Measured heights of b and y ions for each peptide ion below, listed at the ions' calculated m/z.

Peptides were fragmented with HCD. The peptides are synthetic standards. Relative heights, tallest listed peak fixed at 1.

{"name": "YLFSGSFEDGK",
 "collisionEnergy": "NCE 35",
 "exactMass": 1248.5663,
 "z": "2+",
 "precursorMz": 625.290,
 "mz_values": [147.11, 204.13, 277.15, 319.16, 424.22, 448.20, 595.27, 682.30, 739.33, 826.36, 973.43, 1086.51],
 "intensity_values": [0.69, 0.41, 0.94, 0.36, 0.07, 0.21, 0.18, 0.17, 0.42, 0.70, 1.00, 0.19],
 "ann": ["y1", "y2", "b2", "y3", "b3", "y4", "y5", "y6", "y7", "y8", "y9", "y10"]}

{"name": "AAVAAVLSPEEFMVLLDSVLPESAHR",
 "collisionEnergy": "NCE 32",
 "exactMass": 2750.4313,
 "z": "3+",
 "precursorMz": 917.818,
 "mz_values": [143.08, 175.12, 242.15, 312.18, 313.19, 384.22, 470.25, 483.29, 596.38, 696.34, 809.43, 908.49, 909.50, 995.53, 1035.02, 1078.54, 1110.55, 1135.08, 1185.61, 1223.64, 1336.72, 1435.79, 1566.83, 1713.90],
 "intensity_values": [0.09, 0.21, 0.64, 0.07, 0.51, 0.73, 0.12, 0.26, 0.11, 1.00, 0.35, 0.15, 0.07, 0.38, 0.15, 0.14, 0.61, 0.06, 0.08, 0.46, 0.48, 0.22, 0.12, 0.05],
 "ann": ["b2", "y1", "b3", "y2", "b4", "b5", "y4", "b6", "b7", "y6", "y7", "y8", "b10", "y9", "y18++", "y19++", "y10", "y20++", "b12", "y11", "y12", "y13", "y14", "y15"]}

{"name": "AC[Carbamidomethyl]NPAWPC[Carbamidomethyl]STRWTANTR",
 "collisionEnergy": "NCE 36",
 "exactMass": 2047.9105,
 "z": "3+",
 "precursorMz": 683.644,
 "mz_values": [175.12, 232.08, 346.12, 546.78, 562.29, 626.80, 675.32, 748.37, 768.36, 803.88, 852.41, 909.43],
 "intensity_values": [0.16, 0.34, 0.03, 0.04, 0.03, 0.04, 0.83, 0.04, 0.36, 0.18, 1.00, 0.37],
 "ann": ["y1", "b2", "b3", "y9++", "y5", "y10++", "y11++", "y6", "y12++", "y13++", "y14++", "y15++"]}

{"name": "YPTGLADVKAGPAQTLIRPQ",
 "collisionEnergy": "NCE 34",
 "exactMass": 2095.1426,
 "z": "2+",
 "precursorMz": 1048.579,
 "mz_values": [147.08, 244.13, 261.12, 362.17, 400.23, 419.19, 513.31, 532.28, 576.33, 603.31, 621.33, 626.40, 640.38, 689.91, 718.34, 727.45, 747.43, 782.94, 817.41, 839.49, 855.50, 868.00, 918.52, 926.54, 927.02, 945.50, 967.05, 1016.54, 1023.59, 1073.56, 1080.62, 1151.65, 1241.65, 1279.75, 1378.82, 1493.84, 1564.88, 1677.96, 1696.93, 1734.99, 1836.03],
 "intensity_values": [0.01, 0.10, 0.14, 0.07, 0.13, 0.13, 0.06, 0.12, 0.02, 0.09, 0.01, 0.07, 0.12, 0.10, 0.35, 0.10, 0.02, 0.04, 0.10, 0.03, 0.07, 0.08, 0.05, 0.03, 0.06, 0.08, 0.20, 0.10, 0.35, 0.05, 0.89, 1.00, 0.01, 0.75, 0.40, 0.27, 0.31, 0.03, 0.01, 0.07, 0.13],
 "ann": ["y1", "y2", "b2", "b3", "y3", "b4", "y4", "b5", "y11++", "b6", "b13++", "y5", "y12++", "y13++", "b7", "y6", "y14++", "y15++", "b8", "y16++", "y7", "y17++", "y18++", "y8", "b18++", "b9", "y19++", "b10", "y9", "b11", "y10", "y11", "b13", "y12", "y13", "y14", "y15", "y16", "b17", "y17", "y18"]}

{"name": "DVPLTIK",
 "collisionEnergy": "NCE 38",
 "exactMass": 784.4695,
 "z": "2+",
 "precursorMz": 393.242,
 "mz_values": [147.11, 215.10, 260.20, 286.19, 361.24, 474.33, 571.38],
 "intensity_values": [0.96, 0.21, 0.59, 0.52, 1.00, 0.65, 0.99],
 "ann": ["y1", "b2", "y2", "y5++", "y3", "y4", "y5"]}

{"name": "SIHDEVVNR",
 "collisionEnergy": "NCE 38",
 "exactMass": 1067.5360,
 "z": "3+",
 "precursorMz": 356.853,
 "mz_values": [175.12, 201.12, 227.11, 289.16, 308.67, 338.18, 388.23, 434.72, 453.21, 487.30, 582.25, 616.34, 731.37],
 "intensity_values": [1.00, 0.03, 0.09, 0.73, 0.04, 0.26, 1.00, 0.03, 0.43, 0.12, 0.28, 0.07, 0.10],
 "ann": ["y1", "b2", "b4++", "y2", "y5++", "b3", "y3", "y7++", "b4", "y4", "b5", "y5", "y6"]}